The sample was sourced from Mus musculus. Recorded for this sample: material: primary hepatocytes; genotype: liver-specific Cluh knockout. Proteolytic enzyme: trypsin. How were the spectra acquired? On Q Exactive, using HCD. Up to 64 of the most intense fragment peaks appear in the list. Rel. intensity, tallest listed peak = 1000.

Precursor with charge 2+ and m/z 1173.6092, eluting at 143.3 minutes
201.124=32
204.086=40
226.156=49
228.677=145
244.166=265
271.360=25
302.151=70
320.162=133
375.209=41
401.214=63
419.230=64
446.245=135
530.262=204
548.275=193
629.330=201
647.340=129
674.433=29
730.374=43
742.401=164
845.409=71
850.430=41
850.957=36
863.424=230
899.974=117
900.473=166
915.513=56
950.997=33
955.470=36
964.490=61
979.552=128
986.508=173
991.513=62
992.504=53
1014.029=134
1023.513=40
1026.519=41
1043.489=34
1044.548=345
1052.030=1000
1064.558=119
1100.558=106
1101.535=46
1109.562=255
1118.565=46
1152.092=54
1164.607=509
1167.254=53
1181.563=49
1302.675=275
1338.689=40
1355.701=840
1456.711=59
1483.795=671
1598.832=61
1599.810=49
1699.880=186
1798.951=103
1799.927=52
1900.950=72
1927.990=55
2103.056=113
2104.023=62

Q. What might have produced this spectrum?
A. {"FATVEVTDKPVDEALREAMPK": "98%"}

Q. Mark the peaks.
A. 244.17 -> y2 | 375.21 -> y3 | 446.25 -> y4 | 915.51 -> y8 | 1044.55 -> y9 | 1355.70 -> y12 | 1483.80 -> y13 | 742.40 -> y13(2+) | 1598.83 -> y14 | 1699.88 -> y15 | 850.43 -> y15(2+) | 1798.95 -> y16 | 899.97 -> y16(2+) | 1927.99 -> y17 | 964.49 -> y17(2+) | 1014.03 -> y18(2+) | 1064.56 -> y19(2+) | 320.16 -> b3 | 419.23 -> b4 | 548.28 -> b5 | 647.34 -> b6 | 863.42 -> b8 | 991.51 -> b9 | 1302.68 -> b12 | 1900.95 -> b17 | 951.00 -> b17(2+) | 986.51 -> b18(2+) | 2103.06 -> b19 | 1052.03 -> b19(2+) | 1100.56 -> b20(2+) | 226.16 -> y2-H2O | 1338.69 -> y12-NH3 | 302.15 -> b3-H2O | 401.21 -> b4-H2O | 530.26 -> b5-H2O | 629.33 -> b6-H2O | 730.37 -> b7-H2O | 845.41 -> b8-H2O | 1164.61 -> precursor-H2O(2+) | 201.12 -> internal-TV | 900.47 -> y16(2+) 13C

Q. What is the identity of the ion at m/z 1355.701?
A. m/z 1355.701 corresponds to y12, i.e. the last 12 residues (PVDEALREAMPK), charge 1+.

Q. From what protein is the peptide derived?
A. Heme-binding protein 1 (Hebp1, Q9R257), residues 41 to 61.

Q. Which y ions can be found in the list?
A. y2, y3, y4, y8, y9, y12, y13, y14, y15, y16, y17, y18 and y19.

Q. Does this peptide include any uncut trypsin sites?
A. The enzyme failed to cut after R16, giving a count of 1.